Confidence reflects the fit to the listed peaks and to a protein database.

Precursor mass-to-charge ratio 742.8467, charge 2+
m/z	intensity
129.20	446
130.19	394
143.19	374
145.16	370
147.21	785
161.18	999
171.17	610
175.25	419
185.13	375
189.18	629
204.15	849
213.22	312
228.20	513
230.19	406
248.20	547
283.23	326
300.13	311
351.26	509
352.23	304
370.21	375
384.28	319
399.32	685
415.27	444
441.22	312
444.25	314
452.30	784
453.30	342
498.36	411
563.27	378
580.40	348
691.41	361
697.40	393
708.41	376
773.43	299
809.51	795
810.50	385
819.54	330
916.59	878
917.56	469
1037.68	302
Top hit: TSGSDDLTQQTFGK (99%)
Modifications: none
Theoretical neutral mass: 1483.6791 Da
Precursor mass error: -0.1 ppm
Bond coverage: 10 of 13
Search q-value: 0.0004
Specificity: one end was not made by the enzyme
Order not fixed by the main ion series: T1-S2, G3-D5
Peaks accounted for: y1-H2O 129.20, y1 147.21, a2 161.18, b2-H2O 171.17, b2 189.18, y2 204.15, b3-H2O 228.20, y3 351.26, y4 452.30, b6 563.27, y5 580.40, y6 708.41, y7 809.51, y7+i 810.50, y9 1037.68

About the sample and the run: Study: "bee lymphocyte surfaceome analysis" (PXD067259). The sample was obtained from Apis mellifera. Protease for the digest: trypsin. Mass spectrometer: Orbitrap Exploris 240. Fragmentation method: HCD. Fragment tolerance: 0.5 m/z.